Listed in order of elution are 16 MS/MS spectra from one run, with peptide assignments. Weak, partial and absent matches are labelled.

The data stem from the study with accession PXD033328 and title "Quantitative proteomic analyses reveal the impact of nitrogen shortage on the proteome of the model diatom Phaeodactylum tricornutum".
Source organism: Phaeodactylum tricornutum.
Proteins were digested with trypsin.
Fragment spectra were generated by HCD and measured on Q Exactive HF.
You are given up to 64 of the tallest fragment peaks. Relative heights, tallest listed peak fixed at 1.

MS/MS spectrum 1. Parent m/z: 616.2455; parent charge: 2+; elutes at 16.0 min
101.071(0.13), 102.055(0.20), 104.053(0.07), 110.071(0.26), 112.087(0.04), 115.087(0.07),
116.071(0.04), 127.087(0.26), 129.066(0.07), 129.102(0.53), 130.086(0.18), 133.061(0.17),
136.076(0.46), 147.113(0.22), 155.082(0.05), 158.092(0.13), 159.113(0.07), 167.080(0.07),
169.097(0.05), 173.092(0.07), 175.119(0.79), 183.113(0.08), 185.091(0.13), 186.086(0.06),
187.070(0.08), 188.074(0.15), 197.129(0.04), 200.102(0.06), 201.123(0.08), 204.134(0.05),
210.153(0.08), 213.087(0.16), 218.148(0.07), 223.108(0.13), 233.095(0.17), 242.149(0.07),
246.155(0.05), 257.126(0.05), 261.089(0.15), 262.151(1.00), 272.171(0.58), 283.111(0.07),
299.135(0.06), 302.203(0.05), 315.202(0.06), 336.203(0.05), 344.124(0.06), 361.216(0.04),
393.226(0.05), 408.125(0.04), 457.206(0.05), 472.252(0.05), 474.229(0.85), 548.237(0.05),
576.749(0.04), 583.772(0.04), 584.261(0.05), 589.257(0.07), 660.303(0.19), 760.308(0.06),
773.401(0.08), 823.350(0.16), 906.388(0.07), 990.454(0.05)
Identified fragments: y1 +R (175.119), y2 +S (262.151), y4 +PD (474.229), y5 +D (589.257), y7 +YA (823.350), b2 +ME (261.089), b3 +M(+15.99) (408.125), y1-NH3 (158.092), y4-NH3 (457.206), y8-CH4SO (906.388), b3-CH4SO (344.124), a2 (233.095), internal-DP-CO (185.091), internal-AD (187.070), internal-DP (213.087), immonium E (102.055), immonium M (104.053), immonium R-NH3 (112.087), immonium Y (136.076)
Match: MEM(+15.99)YADPDSR at M+1 (prob. 98%)
Protein's organism: Phaeodactylum tricornutum | Precursor neutral mass: 1230.476 Da (M+1 peak)

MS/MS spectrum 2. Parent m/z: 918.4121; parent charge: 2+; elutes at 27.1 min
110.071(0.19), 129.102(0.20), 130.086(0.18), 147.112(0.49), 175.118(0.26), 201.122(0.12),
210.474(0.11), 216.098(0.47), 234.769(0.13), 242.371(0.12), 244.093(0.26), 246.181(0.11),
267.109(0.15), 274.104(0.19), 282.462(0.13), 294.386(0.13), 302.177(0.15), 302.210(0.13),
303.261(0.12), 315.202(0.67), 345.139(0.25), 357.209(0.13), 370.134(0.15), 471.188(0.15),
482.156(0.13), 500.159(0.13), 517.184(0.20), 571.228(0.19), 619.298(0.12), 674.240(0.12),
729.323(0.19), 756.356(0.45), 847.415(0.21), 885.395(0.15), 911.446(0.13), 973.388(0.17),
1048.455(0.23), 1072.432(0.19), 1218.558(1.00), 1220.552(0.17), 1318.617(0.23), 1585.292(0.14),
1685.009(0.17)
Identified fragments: y1 +K (147.112), y2 +V (246.181), y5 +EDE (619.298), y6 +H (756.356), y7 +E (885.395), y8 +Y (1048.455), y10 +GI (1218.558), b3 +GDT (274.104), b5 +NE (517.184), y1-H2O (129.102), y1-NH3 (130.086), y3-H2O (357.209), b4-H2O (370.134), b5-NH3 (500.159), internal-TNE (345.139), immonium H (110.071)
Match: GDTNEVGIYEHEDEVK at M+2 (prob. 99%)
Protein's organism: Phaeodactylum tricornutum | Precursor neutral mass: 1834.810 Da (M+2 peak)

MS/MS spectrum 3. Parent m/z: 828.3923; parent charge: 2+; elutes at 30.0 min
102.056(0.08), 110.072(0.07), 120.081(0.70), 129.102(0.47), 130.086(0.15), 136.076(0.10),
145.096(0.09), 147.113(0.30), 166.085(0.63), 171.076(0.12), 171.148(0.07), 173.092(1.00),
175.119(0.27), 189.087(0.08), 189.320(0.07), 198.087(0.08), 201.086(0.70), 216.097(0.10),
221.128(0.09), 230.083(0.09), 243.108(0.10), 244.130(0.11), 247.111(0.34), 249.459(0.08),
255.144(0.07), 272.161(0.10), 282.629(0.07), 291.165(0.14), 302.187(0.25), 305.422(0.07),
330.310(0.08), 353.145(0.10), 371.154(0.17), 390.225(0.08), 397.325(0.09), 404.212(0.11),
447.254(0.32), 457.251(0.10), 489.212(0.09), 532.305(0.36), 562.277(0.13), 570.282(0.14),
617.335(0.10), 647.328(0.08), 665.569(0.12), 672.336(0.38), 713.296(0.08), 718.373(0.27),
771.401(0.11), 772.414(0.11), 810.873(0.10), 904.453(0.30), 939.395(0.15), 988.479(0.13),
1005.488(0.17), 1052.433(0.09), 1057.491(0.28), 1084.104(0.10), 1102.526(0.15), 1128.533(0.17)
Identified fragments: y1 +K (147.113), y4 +EGA (404.212), y5 +K (532.305), y6 +D (647.328), y7 +A (718.373), y8 +W (904.453), y9 +T (1005.488), b2 +AE (201.086), y1-H2O (129.102), y1-NH3 (130.086), y9-NH3 (988.479), y10-NH3 (1102.526), b4-H2O (371.154), a2 (173.092), internal-ST-H2O (171.076), internal-ST (189.087), internal-NT-H2O (198.087), internal-NT (216.097), internal-DK (244.130), immonium E (102.056), immonium F (120.081)
Match: AESTFNTWADKEGAK at M+1 (prob. 99%)
Protein's organism: Phaeodactylum tricornutum | Precursor neutral mass: 1654.770 Da (M+1 peak)

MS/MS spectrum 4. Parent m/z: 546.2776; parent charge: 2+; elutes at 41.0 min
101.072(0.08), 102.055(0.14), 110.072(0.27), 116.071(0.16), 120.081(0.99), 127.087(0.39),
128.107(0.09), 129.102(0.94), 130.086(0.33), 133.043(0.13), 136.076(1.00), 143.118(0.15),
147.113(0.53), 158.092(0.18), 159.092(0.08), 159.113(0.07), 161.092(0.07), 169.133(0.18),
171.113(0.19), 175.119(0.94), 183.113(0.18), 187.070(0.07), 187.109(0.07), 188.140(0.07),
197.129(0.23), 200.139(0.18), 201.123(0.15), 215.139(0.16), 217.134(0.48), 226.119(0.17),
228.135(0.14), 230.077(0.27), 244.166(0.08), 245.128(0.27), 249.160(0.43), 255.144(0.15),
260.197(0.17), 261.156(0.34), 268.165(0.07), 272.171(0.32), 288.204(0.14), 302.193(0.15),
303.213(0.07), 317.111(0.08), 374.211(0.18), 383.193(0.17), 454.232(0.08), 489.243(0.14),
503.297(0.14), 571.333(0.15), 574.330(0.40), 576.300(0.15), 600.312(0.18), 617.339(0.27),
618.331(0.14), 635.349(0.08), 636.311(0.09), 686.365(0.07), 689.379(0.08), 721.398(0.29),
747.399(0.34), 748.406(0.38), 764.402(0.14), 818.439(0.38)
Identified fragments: y1 +R (175.119), y2 +P (272.171), y4 +WI (571.333), y5 +D (686.365), y1-NH3 (158.092), y2-NH3 (255.144), a2 (161.092), immonium W (159.092)
Match: TSTNDWIPR at M+2 (prob. 60%)
Precursor neutral mass: 1090.541 Da (M+2 peak)

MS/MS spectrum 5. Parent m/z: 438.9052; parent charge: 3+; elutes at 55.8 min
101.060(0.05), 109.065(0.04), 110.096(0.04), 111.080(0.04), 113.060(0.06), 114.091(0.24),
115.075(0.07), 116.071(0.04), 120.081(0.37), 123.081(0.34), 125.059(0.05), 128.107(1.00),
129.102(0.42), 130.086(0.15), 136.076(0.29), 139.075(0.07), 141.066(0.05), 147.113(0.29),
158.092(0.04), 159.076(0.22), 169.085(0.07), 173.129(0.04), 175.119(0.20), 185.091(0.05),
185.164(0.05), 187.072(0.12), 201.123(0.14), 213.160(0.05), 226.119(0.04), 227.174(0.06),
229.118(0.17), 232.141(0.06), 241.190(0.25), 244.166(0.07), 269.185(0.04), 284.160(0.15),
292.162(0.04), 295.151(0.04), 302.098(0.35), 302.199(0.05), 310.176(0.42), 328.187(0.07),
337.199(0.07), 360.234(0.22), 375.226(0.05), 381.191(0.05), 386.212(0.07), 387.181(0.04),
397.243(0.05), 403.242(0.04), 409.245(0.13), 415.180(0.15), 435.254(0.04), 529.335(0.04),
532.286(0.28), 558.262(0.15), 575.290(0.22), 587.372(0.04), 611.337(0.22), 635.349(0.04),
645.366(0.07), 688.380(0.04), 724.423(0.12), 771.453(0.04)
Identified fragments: y1 +R (175.119), y2 +G (232.141), y3 +K(+43.01) (403.242), y5 +GD (575.290), y6 +I (688.380), b2 +DA (187.072), b3 +D (302.098), b4 +I (415.180), y1-NH3 (158.092), y3-NH3 (386.212), y5-NH3 (558.262), a2 (159.076)
Match: DADIVLIGDK(+43.01)GR (prob. 90%)
Protein's organism: Phaeodactylum tricornutum | Precursor neutral mass: 1313.694 Da

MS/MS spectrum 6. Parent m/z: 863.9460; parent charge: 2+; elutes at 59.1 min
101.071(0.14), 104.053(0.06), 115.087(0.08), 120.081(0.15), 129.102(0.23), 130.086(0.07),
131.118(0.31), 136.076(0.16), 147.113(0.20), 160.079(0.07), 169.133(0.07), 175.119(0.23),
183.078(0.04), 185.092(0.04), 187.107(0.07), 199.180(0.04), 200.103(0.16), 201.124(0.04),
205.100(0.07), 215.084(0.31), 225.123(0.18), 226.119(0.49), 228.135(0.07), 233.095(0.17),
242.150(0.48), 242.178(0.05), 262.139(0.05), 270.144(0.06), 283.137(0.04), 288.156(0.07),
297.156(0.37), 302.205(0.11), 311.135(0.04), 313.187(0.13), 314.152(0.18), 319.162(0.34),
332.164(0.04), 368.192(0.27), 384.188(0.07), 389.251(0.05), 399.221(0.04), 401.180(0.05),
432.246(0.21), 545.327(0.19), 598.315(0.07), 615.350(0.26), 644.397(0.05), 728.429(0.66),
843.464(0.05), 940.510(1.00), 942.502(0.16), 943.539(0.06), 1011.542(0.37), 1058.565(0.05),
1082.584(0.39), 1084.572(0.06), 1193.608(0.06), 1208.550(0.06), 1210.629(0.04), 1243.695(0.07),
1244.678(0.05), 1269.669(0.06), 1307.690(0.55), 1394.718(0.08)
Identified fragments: y1 +R (175.119), y3 +TI (389.251), y5 +PE (615.350), y6 +L (728.429), y7 +D (843.464), y8 +P (940.510), y9 +A (1011.542), y10 +A (1082.584), y11 +Q (1210.629), y12 +P (1307.690), y13 +S (1394.718), b2 +MT (233.095), b3 +V (332.164), y5-NH3 (598.315), y11-NH3 (1193.608), b2-H2O (215.084), b3-H2O (314.152), b4-H2O (401.180), a2 (205.100), internal-SP (185.092), internal-VS (187.107), internal-QA (200.103), internal-TV (201.124), internal-PQ (226.119), internal-TVS-H2O (270.144), internal-TVS (288.156), internal-PQA (297.156), internal-PQAA (368.192), internal-SPQA (384.188), immonium Q (101.071), immonium M (104.053)
Match: MTVSPQAAPDLPETIR at M+1 (prob. 99%)
Protein's organism: Phaeodactylum tricornutum | Precursor neutral mass: 1725.877 Da (M+1 peak)

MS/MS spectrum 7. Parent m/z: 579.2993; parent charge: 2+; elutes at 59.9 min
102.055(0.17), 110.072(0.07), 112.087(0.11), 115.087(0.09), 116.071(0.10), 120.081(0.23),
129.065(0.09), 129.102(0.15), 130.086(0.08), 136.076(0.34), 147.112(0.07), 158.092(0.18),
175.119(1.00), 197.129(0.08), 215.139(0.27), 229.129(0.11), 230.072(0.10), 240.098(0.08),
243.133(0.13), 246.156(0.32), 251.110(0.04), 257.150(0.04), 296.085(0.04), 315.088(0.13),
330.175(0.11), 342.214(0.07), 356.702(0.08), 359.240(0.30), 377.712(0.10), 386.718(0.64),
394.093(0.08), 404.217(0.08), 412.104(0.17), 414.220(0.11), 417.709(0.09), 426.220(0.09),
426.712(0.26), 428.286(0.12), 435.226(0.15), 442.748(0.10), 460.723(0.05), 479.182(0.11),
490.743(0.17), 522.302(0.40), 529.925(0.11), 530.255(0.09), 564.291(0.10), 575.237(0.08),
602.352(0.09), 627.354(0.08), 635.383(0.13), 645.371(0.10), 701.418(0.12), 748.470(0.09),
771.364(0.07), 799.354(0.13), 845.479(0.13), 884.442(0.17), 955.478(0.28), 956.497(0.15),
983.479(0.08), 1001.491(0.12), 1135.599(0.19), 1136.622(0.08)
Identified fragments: y1 +R (175.119), y2 +A (246.156), y3 +L (359.240), y4 +Y (522.302), y5 +L (635.383), y6 +L (748.470), b3 +SGE(+21.98) (296.085), b7 (799.354), b9 +LA (983.479), y1-NH3 (158.092), y2-NH3 (229.129), y3-NH3 (342.214), y7-NH3 (845.479), a7 (771.364), a9 (955.478), immonium R-NH3 (112.087), immonium Y (136.076)
Match: SGENLLYLAR with a sodium ion in place of a proton (+21.982 Da) (unlocalised) (prob. 90%)
Protein's organism: Phaeodactylum tricornutum | Precursor neutral mass: 1156.584 Da

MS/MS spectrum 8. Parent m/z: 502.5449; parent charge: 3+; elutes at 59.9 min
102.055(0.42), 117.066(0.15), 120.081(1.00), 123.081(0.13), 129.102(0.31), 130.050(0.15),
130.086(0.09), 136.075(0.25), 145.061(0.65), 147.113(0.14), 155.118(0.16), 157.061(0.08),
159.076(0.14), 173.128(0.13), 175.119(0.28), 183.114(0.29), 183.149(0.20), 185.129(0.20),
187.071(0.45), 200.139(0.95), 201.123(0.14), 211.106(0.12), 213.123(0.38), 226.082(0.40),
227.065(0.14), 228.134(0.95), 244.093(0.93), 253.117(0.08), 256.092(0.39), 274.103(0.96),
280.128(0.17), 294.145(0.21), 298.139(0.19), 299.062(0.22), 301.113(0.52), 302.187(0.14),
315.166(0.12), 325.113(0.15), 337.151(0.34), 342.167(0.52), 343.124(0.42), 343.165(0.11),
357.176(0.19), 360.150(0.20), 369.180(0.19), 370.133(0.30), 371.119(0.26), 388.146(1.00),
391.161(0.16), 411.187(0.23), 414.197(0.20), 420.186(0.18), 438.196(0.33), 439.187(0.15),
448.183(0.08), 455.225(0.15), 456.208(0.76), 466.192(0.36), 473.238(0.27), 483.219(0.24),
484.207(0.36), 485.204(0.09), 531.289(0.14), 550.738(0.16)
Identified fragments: nothing assigned
Match: none found
Precursor neutral mass: 1504.613 Da

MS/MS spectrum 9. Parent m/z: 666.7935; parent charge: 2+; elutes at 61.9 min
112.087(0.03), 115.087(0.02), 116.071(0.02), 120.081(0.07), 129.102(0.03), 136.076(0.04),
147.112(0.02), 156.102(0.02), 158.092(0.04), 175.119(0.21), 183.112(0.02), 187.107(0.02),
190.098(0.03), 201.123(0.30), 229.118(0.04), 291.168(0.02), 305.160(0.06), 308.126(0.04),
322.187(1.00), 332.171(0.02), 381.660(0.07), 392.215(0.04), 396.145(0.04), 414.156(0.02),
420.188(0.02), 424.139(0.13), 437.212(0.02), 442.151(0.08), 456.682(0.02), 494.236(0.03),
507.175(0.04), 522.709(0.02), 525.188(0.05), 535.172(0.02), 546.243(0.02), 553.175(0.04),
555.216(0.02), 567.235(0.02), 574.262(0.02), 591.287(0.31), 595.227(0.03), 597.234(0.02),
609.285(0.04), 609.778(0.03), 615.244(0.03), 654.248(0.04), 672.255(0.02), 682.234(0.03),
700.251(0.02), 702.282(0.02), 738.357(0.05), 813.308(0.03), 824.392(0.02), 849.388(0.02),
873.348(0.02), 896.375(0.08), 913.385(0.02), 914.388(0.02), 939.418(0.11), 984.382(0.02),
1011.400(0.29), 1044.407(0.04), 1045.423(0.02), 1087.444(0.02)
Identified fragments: y1 +R (175.119), y2 +F (322.187), y3 +D (437.212), y4 +G (494.236), y5 +P (591.287), y6 +F (738.357), y11²⁺ (609.285), b2 +DI (229.118), b6 (595.227), b9 +FPG (896.375), b10 +D (1011.400), y1-NH3 (158.092), y2-NH3 (305.160), y3-NH3 (420.188), y5-NH3 (574.262), y10-NH3 (1087.444), a2 (201.123), a6 (567.235), immonium R-NH3 (112.087), immonium F (120.081)
Match: DITGGEFPGDFR with a sodium ion in place of a proton (+21.982 Da); the site is not settled (prob. 90%)
Precursor neutral mass: 1331.572 Da

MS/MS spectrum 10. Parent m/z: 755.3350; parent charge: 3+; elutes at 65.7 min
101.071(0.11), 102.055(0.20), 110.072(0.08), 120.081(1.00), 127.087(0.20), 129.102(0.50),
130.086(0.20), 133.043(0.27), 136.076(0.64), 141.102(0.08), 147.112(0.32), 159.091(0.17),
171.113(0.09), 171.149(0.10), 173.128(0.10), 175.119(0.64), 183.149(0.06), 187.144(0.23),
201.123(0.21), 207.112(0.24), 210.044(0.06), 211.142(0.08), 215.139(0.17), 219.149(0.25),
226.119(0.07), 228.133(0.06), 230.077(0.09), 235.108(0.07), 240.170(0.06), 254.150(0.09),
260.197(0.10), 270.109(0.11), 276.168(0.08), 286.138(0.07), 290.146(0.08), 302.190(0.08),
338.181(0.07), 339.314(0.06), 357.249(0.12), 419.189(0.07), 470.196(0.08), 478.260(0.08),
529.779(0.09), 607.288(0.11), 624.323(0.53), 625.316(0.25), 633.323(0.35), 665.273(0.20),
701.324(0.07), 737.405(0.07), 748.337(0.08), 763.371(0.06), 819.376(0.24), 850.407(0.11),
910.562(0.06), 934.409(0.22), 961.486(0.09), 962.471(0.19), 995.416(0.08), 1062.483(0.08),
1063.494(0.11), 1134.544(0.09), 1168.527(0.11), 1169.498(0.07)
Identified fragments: y1 +R (175.119), y2 +D (290.146), y3 +E (419.189), y5 +TL (633.323), y6 +D (748.337), y7 +A (819.376), y8 +D (934.409), y10 +SF (1168.527), b5 (665.273), b8 +IC(+57.02)G (995.416), immonium E (102.055), immonium F (120.081), immonium C(cam) (133.043), immonium Y (136.076)
Match: KEYEDIC(+57.02)GVSFDADTLEDR at M+2 (prob. 99%)
Protein's organism: Phaeodactylum tricornutum | Precursor neutral mass: 2262.983 Da (M+2 peak)

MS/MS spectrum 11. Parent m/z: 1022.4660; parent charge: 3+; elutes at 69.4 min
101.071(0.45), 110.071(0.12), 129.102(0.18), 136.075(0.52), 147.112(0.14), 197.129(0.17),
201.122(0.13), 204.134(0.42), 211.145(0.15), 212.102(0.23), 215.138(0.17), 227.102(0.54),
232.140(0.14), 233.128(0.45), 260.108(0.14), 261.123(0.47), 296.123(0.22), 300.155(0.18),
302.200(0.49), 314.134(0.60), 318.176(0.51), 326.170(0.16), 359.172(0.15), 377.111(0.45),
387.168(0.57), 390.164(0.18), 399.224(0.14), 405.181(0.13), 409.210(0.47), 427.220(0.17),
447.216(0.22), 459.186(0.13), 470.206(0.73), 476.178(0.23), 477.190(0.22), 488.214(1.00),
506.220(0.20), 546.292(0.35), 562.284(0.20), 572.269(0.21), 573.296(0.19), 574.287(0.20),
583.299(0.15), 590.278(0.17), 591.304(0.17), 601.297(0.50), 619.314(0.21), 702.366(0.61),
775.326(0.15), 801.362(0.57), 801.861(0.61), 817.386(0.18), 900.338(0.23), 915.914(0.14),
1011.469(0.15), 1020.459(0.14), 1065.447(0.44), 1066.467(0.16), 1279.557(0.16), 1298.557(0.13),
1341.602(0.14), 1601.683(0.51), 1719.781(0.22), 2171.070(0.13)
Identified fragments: y1 +K (147.112), y2 +G (204.134), y3 +N (318.176), y4 +E (447.216), y5 +V (546.292), y7 +GV (702.366), y8²⁺ +D (409.210), y10 +GH (1011.469), y13 +SDQ (1341.602), y15²⁺ +PY (801.362), b2 +YP (261.123), b3 +E (390.164), b4 +S (477.190), b5 +I (590.278), b9 (1065.447), y1-H2O (129.102), b4-H2O (459.186), b5-H2O (572.269), a2 (233.128), a5 (562.284), internal-PES-H2O (296.123), internal-ALD (300.155), internal-PES (314.134), internal-LDP (326.170), internal-C(+57.02)TD (377.111), internal-DVAL (399.224), internal-PESI (427.220), internal-VC(+57.02)TD (476.178), immonium Q (101.071), immonium H (110.071), immonium Y (136.075), y15²⁺ iso1 (801.861)
Match: YPESIVC(+57.02)TDVALDPYSDQGHDGVVENGK at M+1 (prob. 99%)
Protein's organism: Phaeodactylum tricornutum | Precursor neutral mass: 3064.376 Da (M+1 peak)

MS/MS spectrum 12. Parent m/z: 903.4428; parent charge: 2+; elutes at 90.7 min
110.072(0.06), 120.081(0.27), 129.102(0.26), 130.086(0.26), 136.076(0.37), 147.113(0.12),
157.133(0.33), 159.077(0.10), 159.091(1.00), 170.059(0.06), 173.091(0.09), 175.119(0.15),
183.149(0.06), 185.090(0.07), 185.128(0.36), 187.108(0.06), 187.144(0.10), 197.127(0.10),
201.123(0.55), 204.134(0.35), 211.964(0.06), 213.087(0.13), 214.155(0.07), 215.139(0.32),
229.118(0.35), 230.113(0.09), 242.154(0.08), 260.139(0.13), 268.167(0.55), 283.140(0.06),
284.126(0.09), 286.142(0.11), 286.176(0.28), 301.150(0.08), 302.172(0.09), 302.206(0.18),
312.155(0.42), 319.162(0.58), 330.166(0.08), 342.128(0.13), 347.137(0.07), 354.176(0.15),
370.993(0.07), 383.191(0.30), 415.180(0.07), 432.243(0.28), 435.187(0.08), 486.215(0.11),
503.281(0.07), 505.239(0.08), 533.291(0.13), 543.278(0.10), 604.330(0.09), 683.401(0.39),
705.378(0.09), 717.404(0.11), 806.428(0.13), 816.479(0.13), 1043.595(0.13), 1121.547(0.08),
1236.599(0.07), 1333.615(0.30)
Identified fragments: y1 +K (147.113), y2 +G (204.134), y3 +D (319.162), y4 +I (432.243), y5 +T (533.291), y7 +AT (705.378), y8 +T (806.428), y10 +EW (1121.547), y12 +PD (1333.615), b2 +AL (185.128), b3 +T (286.176), y1-H2O (129.102), y1-NH3 (130.086), y2-NH3 (187.108), y3-H2O (301.150), b3-H2O (268.167), a2 (157.133), internal-TA (173.091), internal-PD-CO (185.090), internal-LT-CO (187.144), internal-LT-H2O (197.127), internal-ID-CO (201.123), internal-PD (213.087), internal-LT (215.139), internal-ID (229.118), internal-TID-H2O (312.155), internal-TID (330.166), internal-PDE (342.128), immonium W (159.091)
Match: ALTWPDEWTATTIDGK at M+1 (prob. 99%)
Protein's organism: Phaeodactylum tricornutum | Precursor neutral mass: 1804.871 Da (M+1 peak)

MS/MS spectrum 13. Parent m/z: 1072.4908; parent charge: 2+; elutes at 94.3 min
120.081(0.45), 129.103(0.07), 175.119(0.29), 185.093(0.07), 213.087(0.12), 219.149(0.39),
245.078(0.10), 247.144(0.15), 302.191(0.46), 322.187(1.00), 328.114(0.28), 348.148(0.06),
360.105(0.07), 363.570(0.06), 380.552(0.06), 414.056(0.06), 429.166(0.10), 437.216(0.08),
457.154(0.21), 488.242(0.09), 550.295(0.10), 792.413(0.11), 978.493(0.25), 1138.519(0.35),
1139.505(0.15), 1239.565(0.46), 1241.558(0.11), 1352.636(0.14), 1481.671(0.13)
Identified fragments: y1 +R (175.119), y2 +F (322.187), y3 +D (437.216), y4 +L (550.295), y6 +IE (792.413), y8 +GE (978.493), y9 +C(+57.02) (1138.519), y10 +T (1239.565), y11 +L (1352.636), y12 +E (1481.671), b2 +FV (247.144), a2 (219.149), internal-SP (185.093), internal-PD (213.087), internal-DE (245.078), internal-PDD (328.114), internal-DDE (360.105), internal-PDDE (457.154), immonium F (120.081)
Match: FVSPDDELTC(+57.02)GEIELDFR at M+2 (prob. 99%)
Protein's organism: Phaeodactylum tricornutum | Precursor neutral mass: 2142.967 Da (M+2 peak)

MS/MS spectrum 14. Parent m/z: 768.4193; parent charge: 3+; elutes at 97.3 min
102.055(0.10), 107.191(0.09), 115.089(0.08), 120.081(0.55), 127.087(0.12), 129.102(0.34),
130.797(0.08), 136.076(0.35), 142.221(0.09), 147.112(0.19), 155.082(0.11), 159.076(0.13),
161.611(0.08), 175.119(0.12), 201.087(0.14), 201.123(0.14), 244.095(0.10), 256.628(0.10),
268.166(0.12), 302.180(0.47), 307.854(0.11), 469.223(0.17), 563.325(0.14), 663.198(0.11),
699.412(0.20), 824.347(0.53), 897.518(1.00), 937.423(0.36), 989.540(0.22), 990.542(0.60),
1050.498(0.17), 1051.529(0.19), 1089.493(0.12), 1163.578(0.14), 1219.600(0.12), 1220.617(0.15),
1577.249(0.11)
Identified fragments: y1 +R (175.119), y7 (699.412), y9 +PT (897.518), b8 (824.347), b9 +L (937.423), b9²⁺ (469.223), immonium E (102.055)
Match: HDALDASNLLLLEPTPSGIVAR at M+1 (prob. 60%)
Precursor neutral mass: 2302.236 Da (M+1 peak)

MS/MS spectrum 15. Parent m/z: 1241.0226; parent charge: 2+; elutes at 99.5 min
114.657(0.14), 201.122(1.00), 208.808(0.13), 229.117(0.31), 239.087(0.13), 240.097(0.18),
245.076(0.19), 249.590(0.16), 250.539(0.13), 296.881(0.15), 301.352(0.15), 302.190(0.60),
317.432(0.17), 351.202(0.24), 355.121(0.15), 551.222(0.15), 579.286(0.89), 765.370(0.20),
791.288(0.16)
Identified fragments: y3 +FGK (351.202), y5 +NN (579.286), y6 +W (765.370), b2 +DI (229.117), a2 (201.122), internal-DE (245.076)
Match: DIEQDEDEGQYVM(+15.99)FWNNFGK at M+1 (prob. 60%)
Precursor neutral mass: 2480.031 Da (M+1 peak)

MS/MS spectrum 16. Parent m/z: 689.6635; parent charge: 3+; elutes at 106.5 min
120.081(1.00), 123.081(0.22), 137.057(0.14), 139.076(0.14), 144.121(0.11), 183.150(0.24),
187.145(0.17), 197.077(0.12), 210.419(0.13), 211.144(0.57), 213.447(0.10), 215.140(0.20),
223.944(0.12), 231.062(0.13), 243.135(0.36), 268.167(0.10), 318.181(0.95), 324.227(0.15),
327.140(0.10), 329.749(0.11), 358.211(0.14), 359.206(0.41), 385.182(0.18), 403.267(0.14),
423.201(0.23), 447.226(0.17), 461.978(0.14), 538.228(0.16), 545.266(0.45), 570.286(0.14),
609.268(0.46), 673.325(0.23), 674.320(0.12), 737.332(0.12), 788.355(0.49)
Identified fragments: y3 +TM(+15.99)R (423.201), y4 +D (538.228), y5 +A (609.268), y7 +GA (737.332), b3 +VAP (268.167), y3-CH4SO (359.206), y5-CH4SO (545.266), y7-CH4SO (673.325), y8-CH4SO (788.355), internal-PLF (358.211), immonium F (120.081)
Match: VAPLFETLDDLN(+0.98)GAADTM(+15.99)R at M+1 (prob. 70%)
Precursor neutral mass: 2065.969 Da (M+1 peak)